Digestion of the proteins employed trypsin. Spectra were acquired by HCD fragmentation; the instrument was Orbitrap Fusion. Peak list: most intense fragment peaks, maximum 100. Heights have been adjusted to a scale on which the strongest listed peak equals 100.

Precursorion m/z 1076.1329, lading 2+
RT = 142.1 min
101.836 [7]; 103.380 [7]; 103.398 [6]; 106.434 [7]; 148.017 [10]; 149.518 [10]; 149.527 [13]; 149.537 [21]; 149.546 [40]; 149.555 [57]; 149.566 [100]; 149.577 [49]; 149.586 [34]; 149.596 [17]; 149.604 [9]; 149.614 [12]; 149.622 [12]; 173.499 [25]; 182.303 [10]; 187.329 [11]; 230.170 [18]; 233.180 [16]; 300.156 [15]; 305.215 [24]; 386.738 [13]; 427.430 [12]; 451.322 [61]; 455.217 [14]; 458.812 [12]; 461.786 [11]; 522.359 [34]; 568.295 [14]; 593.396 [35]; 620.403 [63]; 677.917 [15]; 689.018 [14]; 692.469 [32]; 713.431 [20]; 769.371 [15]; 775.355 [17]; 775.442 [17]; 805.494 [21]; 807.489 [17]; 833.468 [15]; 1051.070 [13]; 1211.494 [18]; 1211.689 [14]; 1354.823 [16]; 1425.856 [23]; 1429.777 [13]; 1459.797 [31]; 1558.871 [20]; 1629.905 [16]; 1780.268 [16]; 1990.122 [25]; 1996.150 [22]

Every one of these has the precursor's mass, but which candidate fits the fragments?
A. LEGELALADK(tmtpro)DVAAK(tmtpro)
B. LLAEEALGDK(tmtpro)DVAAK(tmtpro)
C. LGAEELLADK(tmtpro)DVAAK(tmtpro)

A, which is LEGELALADK(tmtpro)DVAAK(tmtpro). Count the b and y ions that match: 14 for A, 10 for B and 12 for C.

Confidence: 99%
What each peak is: 300.156 = b3, 305.215 = intact tag, 451.322 = y1, 522.359 = y2, 593.396 = y3, 677.917 = y7++, 692.469 = y4, 713.431 = y8++, 805.494 = y10++, 807.489 = y5, 1354.823 = y7, 1425.856 = y8, 1459.797 = b11, 1558.871 = b12, 1629.905 = b13